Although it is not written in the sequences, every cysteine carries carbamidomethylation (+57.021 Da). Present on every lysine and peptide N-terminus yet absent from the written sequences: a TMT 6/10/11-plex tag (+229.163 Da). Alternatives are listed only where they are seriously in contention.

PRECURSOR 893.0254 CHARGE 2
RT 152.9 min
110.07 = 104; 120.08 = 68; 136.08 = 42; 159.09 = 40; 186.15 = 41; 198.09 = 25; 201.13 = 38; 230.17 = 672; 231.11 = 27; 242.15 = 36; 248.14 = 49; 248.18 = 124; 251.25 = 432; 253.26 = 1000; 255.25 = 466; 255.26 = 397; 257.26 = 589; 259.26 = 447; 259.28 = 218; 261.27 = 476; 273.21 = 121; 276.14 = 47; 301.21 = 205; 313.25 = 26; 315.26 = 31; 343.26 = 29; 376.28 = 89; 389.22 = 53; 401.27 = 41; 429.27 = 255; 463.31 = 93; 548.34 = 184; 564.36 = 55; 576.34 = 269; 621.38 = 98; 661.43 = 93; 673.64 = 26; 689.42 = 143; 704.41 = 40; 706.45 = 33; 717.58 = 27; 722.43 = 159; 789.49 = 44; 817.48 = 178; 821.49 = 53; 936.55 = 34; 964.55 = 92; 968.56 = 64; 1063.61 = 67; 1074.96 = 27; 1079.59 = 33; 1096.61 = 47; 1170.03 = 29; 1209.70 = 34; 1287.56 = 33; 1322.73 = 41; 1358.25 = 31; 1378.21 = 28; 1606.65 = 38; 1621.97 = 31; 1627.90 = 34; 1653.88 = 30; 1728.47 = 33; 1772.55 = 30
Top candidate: AQFLQFVTGTSK (99%)
Elemental formula: C77[13C]8H135N17[15N]2O22 | Theoretical neutral mass: 1784.0238 Da | Precursor mass error: +7.0 ppm | Share of listed intensity explained: 39% | From protein: HECT-type E3 ubiquitin transferase (MGAL_10B066880, A0A8B6G1D3) | Species: Mytilus galloprovincialis
Peak identities: [(230.17, "whole tag"), (576.34, "b3"), (429.27, "b2"), (301.21, "b1"), (548.34, "a3"), (817.48, "b5"), (722.43, "y5"), (689.42, "b4"), (273.21, "a1"), (621.38, "y4"), (463.31, "y2"), (661.43, "a4"), (964.55, "b6"), (376.28, "y1"), (120.08, "Imm-F"), (1063.61, "b7"), (968.56, "y7"), (564.36, "y3"), (389.22, "int QFL"), (821.49, "y6"), (1096.61, "y8"), (789.49, "a5"), (1322.73, "b10"), (401.27, "a2"), (704.41, "y5-H2O"), (936.55, "a6"), (1209.70, "y9"), (1079.59, "y8-NH3")]

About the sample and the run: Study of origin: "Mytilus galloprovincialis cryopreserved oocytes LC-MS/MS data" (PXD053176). Derived from Mytilus galloprovincialis. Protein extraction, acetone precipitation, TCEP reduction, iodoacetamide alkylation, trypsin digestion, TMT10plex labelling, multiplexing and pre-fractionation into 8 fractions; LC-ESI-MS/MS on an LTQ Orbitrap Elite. Sample details: material: oocytes; multiplexed conditions: seawater control, DMSO 1.5 M, ethylene glycol 1.5 M, each cryoprotectant with flash freezing or monitored slow freezing; fraction: 8. The enzyme used for digestion was trypsin. Instrument of acquisition: LTQ Orbitrap Elite.